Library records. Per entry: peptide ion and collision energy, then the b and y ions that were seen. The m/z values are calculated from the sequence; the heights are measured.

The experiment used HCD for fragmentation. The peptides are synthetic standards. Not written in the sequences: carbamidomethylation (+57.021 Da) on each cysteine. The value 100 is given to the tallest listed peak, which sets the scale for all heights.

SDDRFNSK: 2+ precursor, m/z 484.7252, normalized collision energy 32
383.696:100 y6++
735.306:40 b6
234.145:31 y2
147.113:29 y1
822.338:22 b7
326.182:17 y5++
621.263:14 b5
474.194:13 b4
203.066:12 b2
766.384:10 y6
441.209:6 y7++
495.256:5 y4
881.411:5 y7
348.188:4 y3
318.093:3 b3
368.156:3 b6++
411.672:3 b7++
651.357:3 y5

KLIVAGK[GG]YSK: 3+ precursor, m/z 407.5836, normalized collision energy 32
397.208:100 y3
454.339:86 b4
355.270:76 b3
234.145:63 y2
639.346:58 y4
696.367:42 y5
147.113:33 y1
767.405:32 y6
320.177:28 y4++
242.186:17 b2
525.376:15 b5
866.473:12 y7
582.397:6 b6
348.687:3 y5++
384.206:3 y6++
199.108:2 y3++
263.192:1 b5++
824.535:1 b7

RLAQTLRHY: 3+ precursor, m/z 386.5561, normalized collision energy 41
270.192:100 b2
341.230:95 b3
319.140:40 y2
683.420:33 b6
469.288:26 b4
182.081:25 y1
570.336:20 b5
475.241:17 y3
588.325:17 y4
689.373:14 y5
420.264:8 b7++

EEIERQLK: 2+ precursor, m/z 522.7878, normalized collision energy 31
786.483:100 y6
673.399:90 y5
259.092:81 b2
147.113:63 y1
898.463:52 b7
393.745:49 y6++
458.267:40 y7++
785.379:40 b6
544.357:26 y4
657.320:20 b5
260.197:17 y2

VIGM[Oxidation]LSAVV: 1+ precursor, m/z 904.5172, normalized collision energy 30
417.217:100 b4
270.181:57 b3
688.370:56 b7
530.301:31 b5
787.438:21 b8
213.160:15 b2
617.333:13 b6
217.155:6 y2
692.365:6 y7